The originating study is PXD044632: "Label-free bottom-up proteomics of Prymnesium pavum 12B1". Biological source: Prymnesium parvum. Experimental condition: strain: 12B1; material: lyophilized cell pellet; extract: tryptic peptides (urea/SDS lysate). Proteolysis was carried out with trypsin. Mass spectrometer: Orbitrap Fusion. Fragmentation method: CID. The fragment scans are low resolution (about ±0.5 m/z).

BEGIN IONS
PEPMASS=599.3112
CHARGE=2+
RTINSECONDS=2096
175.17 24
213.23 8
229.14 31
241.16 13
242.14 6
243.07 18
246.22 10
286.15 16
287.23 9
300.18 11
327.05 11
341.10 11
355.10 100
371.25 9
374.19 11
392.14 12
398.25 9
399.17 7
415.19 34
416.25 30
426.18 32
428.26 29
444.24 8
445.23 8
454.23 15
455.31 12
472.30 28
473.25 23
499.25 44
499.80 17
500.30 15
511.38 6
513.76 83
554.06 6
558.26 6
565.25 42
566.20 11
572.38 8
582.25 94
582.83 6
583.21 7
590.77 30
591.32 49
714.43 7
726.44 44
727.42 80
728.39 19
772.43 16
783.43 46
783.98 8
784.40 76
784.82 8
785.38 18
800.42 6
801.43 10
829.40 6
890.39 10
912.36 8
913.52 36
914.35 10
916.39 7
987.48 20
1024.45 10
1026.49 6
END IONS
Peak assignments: 513.76 is y10²⁺ | 783.43 is y8 | 726.44 is y7 | 415.19 is b4 | 428.26 is y4-NH3 | 472.30 is b5 | 175.17 is y1 | 286.15 is b3 or y2-NH3 | 454.23 is b5-H2O | 374.19 is y3 | 445.23 is y4 | 444.24 is a5 | 912.36 is y9
Candidate: TALEGPPSAAQR
Match probability: 99%
Formula: C50H84N16O18
Monoisotopic mass: 1196.6149 Da
Intensity explained: 25%
Backbone bonds with an ion: 7 of 11
Protein: NADPH:adrenodoxin oxidoreductase, mitochondrial (AB1Y20_017249, A0AB34JMJ3)
Position in protein: 311-322
Taxon: Prymnesium parvum
Residues whose order the peaks leave open: T1-A2, P6-S8, A10-Q11